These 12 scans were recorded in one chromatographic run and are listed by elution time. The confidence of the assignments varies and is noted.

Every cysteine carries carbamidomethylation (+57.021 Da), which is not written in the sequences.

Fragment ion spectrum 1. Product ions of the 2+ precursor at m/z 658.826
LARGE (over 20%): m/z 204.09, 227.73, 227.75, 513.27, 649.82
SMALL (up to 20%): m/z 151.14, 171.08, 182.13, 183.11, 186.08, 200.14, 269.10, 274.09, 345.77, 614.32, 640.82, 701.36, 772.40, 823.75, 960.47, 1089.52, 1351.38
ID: QVESTASTPGPSR
Assignment confidence: confident
Peaks accounted for:
513.27 → y5
614.32 → y6
701.36 → y7
772.40 → y8
960.47 → y10
1089.52 → y11
200.14 → a2
649.82 → parent-H2O 2+

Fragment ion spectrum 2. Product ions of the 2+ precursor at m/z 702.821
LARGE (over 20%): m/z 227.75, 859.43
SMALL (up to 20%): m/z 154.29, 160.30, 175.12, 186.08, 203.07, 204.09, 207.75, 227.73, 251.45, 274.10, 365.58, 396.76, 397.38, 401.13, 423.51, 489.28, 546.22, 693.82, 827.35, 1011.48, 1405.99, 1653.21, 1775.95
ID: QSDSQPASDNLSR
Assignment confidence: fairly confident
Peaks accounted for:
175.12 → y1
489.28 → y4
859.43 → y8
546.22 → b5
401.13 → b4-NH3
693.82 → parent-H2O 2+
274.10 → internal-ASD

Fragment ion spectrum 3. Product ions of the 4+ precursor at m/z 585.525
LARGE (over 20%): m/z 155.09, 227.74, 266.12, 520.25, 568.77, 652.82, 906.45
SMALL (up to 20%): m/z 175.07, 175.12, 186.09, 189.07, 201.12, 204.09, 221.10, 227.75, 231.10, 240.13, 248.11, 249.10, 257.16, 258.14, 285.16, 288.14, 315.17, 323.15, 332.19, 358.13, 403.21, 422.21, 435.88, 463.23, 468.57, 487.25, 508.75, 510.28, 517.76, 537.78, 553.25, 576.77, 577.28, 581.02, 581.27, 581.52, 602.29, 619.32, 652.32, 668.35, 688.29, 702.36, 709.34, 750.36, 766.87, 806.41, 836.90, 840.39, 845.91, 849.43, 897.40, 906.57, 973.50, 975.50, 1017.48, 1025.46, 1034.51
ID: SSNSSSVGTEVTETPAHSAPHTR
Assignment confidence: confident
Peaks accounted for:
175.12 → y1
510.28 → y4
668.35 → y6
403.21 → y7 2+
973.50 → y9
487.25 → y9 2+
537.78 → y10 2+
602.29 → y11 2+
652.82 → y12 2+
702.36 → y13 2+
468.57 → y13 3+
766.87 → y14 2+
845.91 → y16 2+
175.07 → b2
836.90 → y16-H2O 2+
1017.48 → y20-NH3 2+
358.13 → b4-H2O
688.29 → b8-H2O
581.02 → parent-H2O 4+
581.27 → parent-NH3 4+
240.13 → internal-VGT-H2O
258.14 → internal-VGT
581.52 → parent-NH3 4+ iso1

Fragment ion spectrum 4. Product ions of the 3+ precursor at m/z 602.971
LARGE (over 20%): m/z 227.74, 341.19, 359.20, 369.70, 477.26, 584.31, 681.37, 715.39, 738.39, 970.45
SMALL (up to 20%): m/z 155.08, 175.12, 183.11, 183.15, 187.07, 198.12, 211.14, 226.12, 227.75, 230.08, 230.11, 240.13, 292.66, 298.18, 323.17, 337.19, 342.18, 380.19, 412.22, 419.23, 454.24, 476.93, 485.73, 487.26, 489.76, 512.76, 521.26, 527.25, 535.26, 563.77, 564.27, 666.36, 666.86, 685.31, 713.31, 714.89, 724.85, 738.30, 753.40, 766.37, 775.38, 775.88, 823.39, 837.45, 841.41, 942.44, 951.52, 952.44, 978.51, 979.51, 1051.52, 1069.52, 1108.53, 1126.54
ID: EKPLSGGDGEVGPPQPSR
Assignment confidence: confident
Peaks accounted for:
175.12 → y1
359.20 → y3
487.26 → y4
584.31 → y5
292.66 → y5 2+
681.37 → y6
341.19 → y6 2+
738.39 → y7
369.70 → y7 2+
837.45 → y8
419.23 → y8 2+
775.38 → y16 2+
841.41 → b9
970.45 → b10
485.73 → b10 2+
1069.52 → b11
535.26 → b11 2+
1126.54 → b12
563.77 → b12 2+
724.85 → b15 2+
342.18 → y3-NH3
240.13 → b2-H2O
337.19 → b3-H2O
766.37 → b8-H2O
823.39 → b9-H2O
952.44 → b10-H2O
1108.53 → b12-H2O
155.08 → internal-GP
183.15 → internal-PL-CO
187.07 → internal-GE
198.12 → internal-PQ-CO
211.14 → internal-PL
226.12 → internal-PQ
230.08 → internal-GGD
298.18 → internal-PLS
323.17 → internal-PPQ
380.19 → internal-GPPQ
412.22 → internal-PLSGG
527.25 → internal-PLSGGD
564.27 → b12 2+ iso1
775.88 → y16 2+ iso1

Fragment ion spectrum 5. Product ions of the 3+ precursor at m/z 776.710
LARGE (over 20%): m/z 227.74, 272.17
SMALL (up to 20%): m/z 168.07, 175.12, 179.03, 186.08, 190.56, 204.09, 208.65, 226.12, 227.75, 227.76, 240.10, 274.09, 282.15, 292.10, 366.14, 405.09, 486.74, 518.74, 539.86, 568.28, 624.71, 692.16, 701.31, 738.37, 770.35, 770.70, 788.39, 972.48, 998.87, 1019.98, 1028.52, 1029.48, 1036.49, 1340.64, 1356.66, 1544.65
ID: QQTSSRPQASVGEPSSSGLGDPR
Assignment confidence: tentative
Peaks accounted for:
175.12 → y1
272.17 → y2
788.39 → y8
972.48 → y10
486.74 → y10 2+
1036.49 → y21 2+
1356.66 → b13
240.10 → b2-NH3
1019.98 → b21-H2O 2+
770.70 → parent-H2O 3+

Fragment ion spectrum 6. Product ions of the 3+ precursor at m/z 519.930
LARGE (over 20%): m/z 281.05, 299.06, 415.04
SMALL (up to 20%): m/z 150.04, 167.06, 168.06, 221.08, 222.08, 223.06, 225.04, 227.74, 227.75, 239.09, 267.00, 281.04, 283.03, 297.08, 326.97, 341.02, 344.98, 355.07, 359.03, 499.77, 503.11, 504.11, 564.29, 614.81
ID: ESLTEVSETVAQHK
Assignment confidence: tentative
Peaks accounted for:
499.77 → y9 2+
564.29 → y10 2+
614.81 → y11 2+

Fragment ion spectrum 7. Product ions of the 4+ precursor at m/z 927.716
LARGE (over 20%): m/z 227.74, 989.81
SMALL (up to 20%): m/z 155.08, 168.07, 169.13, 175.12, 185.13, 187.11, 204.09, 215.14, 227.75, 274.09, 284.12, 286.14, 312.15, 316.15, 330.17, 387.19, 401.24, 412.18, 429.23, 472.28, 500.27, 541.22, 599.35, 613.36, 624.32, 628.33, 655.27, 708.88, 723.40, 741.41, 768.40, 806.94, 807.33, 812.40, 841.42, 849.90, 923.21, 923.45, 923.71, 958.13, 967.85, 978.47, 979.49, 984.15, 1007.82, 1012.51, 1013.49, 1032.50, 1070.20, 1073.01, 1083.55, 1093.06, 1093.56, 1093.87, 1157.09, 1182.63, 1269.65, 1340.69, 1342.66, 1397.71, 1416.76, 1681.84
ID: LTDVAIGAPGEQENQGAVYIFHGASVASISTPHSQR
Assignment confidence: confident
Peaks accounted for:
175.12 → y1
624.32 → y5
812.40 → y7
1012.51 → y9
1083.55 → y10
1182.63 → y11
1269.65 → y12
1340.69 → y13
1397.71 → y14
1681.84 → y16
841.42 → y16 2+
979.49 → y18 2+
1093.06 → y21 2+
1157.09 → y22 2+
1342.66 → y25 2+
989.81 → y28 3+
1013.49 → y29 3+
1032.50 → y30 3+
1070.20 → y31 3+
1093.87 → y32 3+
215.14 → b2
330.17 → b3
429.23 → b4
500.27 → b5
613.36 → b6
741.41 → b8
312.15 → b3-H2O
723.40 → b8-H2O
401.24 → a4
472.28 → a5
923.21 → parent-H2O 4+
923.45 → parent-NH3 4+
155.08 → internal-PG
185.13 → internal-AI
187.11 → internal-SV
284.12 → internal-PGE
286.14 → internal-DVA
316.15 → internal-TDV
387.19 → internal-TDVA
412.18 → internal-PGEQ
541.22 → internal-PGEQE
655.27 → internal-PGEQEN
1093.56 → y21 2+ iso1

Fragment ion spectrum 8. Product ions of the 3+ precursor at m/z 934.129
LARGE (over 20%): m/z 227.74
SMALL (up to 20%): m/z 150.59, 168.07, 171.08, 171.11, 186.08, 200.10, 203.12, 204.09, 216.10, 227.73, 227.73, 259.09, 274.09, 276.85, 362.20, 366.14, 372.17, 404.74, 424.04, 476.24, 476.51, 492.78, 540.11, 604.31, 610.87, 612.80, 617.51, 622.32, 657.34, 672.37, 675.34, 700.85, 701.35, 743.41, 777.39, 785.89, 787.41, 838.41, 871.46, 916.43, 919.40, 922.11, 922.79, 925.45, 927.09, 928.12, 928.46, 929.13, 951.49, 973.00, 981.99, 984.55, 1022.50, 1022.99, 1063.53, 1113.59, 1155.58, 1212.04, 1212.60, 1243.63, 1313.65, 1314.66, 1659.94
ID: RVESISAQLEEASSTGGFLYAQNNTK
Assignment confidence: confident
Peaks accounted for:
362.20 → y3
476.24 → y4
604.31 → y5
675.34 → y6
838.41 → y7
951.49 → y8
1155.58 → y10
1212.60 → y11
672.37 → b6
743.41 → b7
871.46 → b8
984.55 → b9
492.78 → b9 2+
1113.59 → b10
657.34 → b12 2+
700.85 → b13 2+
925.45 → b18 2+
981.99 → b19 2+
1063.53 → b20 2+
785.89 → b15-H2O 2+
973.00 → b19-H2O 2+
928.12 → parent-H2O 3+
928.46 → parent-NH3 3+
216.10 → internal-TGG
701.35 → b13 2+ iso1

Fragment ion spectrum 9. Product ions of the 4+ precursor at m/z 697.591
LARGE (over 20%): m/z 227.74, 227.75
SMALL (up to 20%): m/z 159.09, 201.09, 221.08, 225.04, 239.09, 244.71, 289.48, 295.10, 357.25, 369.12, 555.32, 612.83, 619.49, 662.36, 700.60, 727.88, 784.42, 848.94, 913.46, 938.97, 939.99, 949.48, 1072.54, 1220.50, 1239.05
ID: LNFNSEGEAEELMVDNWRPAQPLK
Assignment confidence: fairly confident
Peaks accounted for:
357.25 → y3
555.32 → y9 2+
612.83 → y10 2+
662.36 → y11 2+
727.88 → y12 2+
784.42 → y13 2+
848.94 → y14 2+
913.46 → y15 2+
1220.50 → b11
939.99 → y16-H2O 2+
159.09 → imm W

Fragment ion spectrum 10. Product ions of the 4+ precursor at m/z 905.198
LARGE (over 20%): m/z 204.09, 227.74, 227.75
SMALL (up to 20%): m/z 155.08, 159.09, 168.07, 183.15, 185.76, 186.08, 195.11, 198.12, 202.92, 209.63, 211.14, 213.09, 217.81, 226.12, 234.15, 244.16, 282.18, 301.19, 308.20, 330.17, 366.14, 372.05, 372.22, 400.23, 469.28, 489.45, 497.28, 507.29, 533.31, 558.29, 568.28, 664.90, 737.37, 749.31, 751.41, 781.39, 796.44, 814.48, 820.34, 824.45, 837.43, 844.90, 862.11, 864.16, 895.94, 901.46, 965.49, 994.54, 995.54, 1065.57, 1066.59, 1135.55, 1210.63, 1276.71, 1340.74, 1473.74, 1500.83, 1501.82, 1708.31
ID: GSGSSEMIASQPASWLVQQLSPQIPQSQHPNAEK
Assignment confidence: tentative
Peaks accounted for:
558.29 → y5
1135.55 → y10
568.28 → y10 2+
1473.74 → y13
737.37 → y13 2+
837.43 → y15 2+
901.46 → y16 2+
965.49 → y17 2+
749.31 → b8
330.17 → y3-NH3
159.09 → imm W

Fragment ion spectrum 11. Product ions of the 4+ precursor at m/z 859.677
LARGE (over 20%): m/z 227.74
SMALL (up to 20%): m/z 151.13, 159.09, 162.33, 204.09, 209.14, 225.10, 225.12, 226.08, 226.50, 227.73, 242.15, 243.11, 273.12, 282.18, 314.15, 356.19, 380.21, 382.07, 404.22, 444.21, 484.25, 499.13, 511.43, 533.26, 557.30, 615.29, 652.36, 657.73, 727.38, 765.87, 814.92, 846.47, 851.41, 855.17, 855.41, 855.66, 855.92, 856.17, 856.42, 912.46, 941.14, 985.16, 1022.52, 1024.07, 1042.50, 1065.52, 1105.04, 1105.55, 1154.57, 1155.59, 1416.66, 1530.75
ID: LQNQMSGQQLVEQSHVVLCTLWESHVTQR
Assignment confidence: fairly confident
Peaks accounted for:
404.22 → y3
727.38 → y6
856.42 → y7
1042.50 → y8
1155.59 → y9
1416.66 → y11
814.92 → y13 2+
1105.04 → y18 2+
1154.57 → y19 2+
941.14 → y24 3+
1065.52 → y27 3+
242.15 → b2
356.19 → b3
484.25 → b4
615.29 → b5
855.92 → y14-NH3 2+
225.12 → b2-NH3
855.17 → parent-H2O 4+
855.41 → parent-NH3 4+
273.12 → internal-SGQ
314.15 → internal-GQQ
444.21 → internal-VEQS
159.09 → imm W
855.66 → parent-NH3 4+ iso1
1105.55 → y18 2+ iso1

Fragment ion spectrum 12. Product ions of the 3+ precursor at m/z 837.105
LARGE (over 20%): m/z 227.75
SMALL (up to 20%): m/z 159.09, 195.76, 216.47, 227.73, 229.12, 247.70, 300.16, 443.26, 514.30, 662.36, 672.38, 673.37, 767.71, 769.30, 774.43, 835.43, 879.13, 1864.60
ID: VEAVYVLGTQLWTDVYSAAPAGAK
Assignment confidence: fairly confident
Peaks accounted for:
443.26 → y5
514.30 → y6
835.43 → y9
229.12 → b2
300.16 → b3
774.43 → b7
159.09 → imm W

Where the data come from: Enzymatic digestion was performed using trypsin. Frag. method: HCD.